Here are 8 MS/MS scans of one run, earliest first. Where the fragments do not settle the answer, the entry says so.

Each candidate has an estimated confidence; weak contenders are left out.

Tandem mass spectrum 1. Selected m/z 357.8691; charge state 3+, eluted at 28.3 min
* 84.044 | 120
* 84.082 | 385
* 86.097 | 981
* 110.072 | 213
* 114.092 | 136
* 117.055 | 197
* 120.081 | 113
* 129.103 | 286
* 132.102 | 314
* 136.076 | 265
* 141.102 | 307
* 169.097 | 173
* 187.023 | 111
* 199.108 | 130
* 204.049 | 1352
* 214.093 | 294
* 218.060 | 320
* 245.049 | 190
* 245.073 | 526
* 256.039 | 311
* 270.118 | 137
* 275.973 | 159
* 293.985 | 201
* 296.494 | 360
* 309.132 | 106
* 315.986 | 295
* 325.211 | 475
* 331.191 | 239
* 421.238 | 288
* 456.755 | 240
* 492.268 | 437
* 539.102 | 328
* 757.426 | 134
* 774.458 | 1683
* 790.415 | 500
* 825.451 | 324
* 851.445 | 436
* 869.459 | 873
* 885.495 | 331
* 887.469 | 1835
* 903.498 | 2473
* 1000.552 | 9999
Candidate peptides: no peptide assigned

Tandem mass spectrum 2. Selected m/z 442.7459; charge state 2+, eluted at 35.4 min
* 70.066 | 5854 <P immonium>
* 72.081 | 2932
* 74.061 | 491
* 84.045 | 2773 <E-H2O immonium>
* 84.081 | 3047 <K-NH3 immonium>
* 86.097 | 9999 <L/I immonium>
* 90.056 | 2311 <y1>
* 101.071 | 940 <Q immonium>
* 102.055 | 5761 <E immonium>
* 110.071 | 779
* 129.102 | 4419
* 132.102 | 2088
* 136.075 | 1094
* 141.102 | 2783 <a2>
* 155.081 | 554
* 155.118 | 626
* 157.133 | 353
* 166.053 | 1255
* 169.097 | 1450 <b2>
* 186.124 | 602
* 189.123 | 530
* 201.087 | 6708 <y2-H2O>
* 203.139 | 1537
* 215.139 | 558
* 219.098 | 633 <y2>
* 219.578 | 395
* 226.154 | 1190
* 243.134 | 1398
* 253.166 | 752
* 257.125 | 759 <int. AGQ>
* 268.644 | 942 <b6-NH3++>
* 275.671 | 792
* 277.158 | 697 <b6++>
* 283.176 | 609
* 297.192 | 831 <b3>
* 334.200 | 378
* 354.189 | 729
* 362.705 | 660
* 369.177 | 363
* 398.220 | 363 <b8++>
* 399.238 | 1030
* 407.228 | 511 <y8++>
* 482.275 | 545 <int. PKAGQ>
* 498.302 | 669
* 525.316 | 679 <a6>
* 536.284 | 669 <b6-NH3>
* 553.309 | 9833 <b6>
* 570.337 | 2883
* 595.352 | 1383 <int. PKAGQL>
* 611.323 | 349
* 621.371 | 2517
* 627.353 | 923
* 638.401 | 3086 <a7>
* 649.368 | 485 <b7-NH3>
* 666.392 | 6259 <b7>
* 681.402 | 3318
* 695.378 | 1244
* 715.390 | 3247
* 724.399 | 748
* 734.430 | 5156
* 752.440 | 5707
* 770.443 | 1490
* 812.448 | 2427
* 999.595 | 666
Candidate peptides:
1. APKAGQLEA (prob. 0.90)
Intensity explained: 55%
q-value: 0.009

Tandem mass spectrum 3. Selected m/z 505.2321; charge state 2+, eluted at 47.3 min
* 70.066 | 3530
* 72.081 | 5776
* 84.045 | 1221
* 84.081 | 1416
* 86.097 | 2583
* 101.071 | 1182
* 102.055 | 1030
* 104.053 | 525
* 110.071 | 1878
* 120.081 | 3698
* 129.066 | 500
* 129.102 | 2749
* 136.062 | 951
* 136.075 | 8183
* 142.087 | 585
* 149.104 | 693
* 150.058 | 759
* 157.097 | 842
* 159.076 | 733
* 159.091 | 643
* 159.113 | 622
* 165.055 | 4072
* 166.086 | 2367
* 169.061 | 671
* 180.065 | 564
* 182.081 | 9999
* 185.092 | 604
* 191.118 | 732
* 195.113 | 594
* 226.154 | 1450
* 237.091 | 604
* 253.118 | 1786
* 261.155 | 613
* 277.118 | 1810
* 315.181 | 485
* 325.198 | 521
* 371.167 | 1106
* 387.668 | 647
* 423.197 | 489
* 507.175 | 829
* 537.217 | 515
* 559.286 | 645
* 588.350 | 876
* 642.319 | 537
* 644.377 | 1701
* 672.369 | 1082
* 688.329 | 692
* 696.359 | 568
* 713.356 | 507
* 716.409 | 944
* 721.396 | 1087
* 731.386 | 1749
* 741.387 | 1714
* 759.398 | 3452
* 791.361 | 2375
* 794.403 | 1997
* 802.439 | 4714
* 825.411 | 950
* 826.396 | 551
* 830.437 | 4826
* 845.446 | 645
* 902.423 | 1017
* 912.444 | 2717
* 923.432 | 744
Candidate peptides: no peptide assigned

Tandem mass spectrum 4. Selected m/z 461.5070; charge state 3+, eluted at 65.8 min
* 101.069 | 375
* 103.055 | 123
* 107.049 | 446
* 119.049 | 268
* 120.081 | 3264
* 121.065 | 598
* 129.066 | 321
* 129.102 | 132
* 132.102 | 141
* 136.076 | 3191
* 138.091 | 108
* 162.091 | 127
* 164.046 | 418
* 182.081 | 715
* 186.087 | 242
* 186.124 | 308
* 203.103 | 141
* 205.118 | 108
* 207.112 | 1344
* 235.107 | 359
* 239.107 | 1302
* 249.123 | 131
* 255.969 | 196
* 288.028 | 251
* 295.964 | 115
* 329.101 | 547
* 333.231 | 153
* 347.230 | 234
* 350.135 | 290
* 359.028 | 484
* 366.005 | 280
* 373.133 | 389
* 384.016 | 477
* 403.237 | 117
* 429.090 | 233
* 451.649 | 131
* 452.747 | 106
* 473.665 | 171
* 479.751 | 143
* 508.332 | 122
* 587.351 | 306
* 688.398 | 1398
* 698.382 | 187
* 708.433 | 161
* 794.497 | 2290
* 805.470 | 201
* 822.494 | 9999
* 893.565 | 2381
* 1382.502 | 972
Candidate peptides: no peptide assigned

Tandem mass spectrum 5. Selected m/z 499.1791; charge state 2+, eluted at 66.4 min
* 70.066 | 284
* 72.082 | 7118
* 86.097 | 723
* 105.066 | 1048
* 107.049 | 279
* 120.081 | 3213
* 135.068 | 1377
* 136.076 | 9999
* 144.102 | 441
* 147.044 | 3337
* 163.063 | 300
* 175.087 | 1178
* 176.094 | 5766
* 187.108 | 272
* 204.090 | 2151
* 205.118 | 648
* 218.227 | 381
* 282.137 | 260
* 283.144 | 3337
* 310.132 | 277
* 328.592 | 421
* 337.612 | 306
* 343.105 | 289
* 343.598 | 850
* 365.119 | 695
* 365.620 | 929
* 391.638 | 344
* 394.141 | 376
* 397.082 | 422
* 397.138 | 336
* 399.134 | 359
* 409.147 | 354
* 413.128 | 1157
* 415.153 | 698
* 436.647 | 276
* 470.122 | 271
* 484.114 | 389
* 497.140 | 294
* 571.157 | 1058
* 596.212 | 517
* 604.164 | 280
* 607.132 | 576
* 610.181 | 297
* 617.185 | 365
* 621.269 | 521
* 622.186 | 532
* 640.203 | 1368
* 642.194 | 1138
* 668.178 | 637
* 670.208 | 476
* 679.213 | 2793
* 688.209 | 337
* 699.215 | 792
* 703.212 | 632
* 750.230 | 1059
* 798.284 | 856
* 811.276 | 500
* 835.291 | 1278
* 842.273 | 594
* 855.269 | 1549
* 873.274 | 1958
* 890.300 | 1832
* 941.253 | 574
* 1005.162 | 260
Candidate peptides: unknown

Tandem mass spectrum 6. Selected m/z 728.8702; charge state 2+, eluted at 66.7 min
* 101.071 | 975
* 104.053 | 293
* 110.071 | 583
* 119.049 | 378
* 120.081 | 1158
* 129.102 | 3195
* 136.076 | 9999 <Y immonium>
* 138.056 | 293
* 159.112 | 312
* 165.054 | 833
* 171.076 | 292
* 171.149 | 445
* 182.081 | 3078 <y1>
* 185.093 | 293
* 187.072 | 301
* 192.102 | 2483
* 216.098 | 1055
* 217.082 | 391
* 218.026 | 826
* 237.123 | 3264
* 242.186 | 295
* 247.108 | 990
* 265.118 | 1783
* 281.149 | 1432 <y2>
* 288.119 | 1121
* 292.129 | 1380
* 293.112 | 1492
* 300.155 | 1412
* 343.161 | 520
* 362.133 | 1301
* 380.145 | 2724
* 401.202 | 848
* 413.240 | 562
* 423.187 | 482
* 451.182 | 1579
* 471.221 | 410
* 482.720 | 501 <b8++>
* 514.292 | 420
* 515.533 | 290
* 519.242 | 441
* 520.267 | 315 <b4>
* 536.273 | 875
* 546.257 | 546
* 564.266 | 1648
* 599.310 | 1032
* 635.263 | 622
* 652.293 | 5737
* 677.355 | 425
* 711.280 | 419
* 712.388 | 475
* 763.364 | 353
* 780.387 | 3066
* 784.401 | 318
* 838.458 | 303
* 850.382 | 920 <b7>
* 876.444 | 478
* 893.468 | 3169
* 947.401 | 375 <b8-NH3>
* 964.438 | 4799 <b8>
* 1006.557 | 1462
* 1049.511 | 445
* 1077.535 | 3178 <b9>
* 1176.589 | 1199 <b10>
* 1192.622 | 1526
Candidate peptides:
1. KVYETDNNIVVY (prob. 0.95)
Intensity explained: 31%
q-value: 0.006
Another precursor seems to contribute: YTDALLKPSASQY/2 at m/z 728.87, with 265.118: b2; 380.145: b3; 451.182: b4; 564.266: b5; 652.293: y6; 780.387: y7; 893.468: y8; 1006.557: y9; 1192.622: y11

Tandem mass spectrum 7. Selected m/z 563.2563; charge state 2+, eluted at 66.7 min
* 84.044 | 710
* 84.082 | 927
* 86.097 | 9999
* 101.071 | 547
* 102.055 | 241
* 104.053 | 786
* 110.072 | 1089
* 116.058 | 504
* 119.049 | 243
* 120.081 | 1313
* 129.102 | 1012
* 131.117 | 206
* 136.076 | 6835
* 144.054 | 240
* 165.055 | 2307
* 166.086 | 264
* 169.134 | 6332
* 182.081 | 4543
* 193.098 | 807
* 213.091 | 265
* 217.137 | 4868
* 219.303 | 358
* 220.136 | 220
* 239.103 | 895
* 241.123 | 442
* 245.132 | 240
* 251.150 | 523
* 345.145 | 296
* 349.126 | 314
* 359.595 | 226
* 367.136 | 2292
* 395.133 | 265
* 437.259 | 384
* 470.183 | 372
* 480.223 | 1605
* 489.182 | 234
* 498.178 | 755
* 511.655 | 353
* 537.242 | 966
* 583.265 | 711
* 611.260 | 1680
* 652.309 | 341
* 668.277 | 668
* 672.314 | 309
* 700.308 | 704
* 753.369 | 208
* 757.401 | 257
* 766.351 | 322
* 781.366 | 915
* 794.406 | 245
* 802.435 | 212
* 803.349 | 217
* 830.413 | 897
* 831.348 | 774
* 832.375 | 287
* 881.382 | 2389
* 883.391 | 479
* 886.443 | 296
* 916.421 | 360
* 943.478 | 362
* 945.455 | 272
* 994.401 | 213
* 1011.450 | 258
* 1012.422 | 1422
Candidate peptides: no reliable match

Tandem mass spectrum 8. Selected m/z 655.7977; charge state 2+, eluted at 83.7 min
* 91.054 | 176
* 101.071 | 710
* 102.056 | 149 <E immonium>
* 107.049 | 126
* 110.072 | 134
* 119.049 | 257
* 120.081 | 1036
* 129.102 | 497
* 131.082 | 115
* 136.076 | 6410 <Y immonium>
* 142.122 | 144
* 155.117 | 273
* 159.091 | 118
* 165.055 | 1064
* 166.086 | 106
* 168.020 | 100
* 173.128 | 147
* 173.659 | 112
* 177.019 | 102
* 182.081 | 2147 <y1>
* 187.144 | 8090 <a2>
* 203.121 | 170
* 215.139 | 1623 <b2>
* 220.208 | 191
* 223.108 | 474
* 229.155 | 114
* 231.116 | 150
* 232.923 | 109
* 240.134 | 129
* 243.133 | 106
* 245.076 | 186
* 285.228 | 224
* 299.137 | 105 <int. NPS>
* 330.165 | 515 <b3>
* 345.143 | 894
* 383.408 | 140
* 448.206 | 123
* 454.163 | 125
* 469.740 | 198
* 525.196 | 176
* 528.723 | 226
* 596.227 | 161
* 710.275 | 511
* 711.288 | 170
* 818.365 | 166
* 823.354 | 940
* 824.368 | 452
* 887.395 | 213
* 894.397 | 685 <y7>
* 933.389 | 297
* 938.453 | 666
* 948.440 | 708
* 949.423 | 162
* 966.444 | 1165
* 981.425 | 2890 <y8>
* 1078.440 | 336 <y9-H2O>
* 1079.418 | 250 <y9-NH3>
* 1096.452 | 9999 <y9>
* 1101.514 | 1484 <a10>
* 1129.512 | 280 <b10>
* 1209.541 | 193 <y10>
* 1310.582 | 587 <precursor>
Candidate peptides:
1. TIDSERNPSEY (prob. 0.95)
Intensity explained: 71%
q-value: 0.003

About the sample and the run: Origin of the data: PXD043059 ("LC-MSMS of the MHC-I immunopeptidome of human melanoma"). The sample material stems from Homo sapiens. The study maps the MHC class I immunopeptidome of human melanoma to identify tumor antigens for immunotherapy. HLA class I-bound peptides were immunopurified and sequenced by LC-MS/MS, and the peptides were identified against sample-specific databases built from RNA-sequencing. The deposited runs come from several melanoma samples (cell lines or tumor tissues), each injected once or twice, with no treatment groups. Recorded for this sample: extract: MHC class I immunoprecipitated peptides. Which protease was used? None; the peptides were measured undigested. Instrument | orbitrap.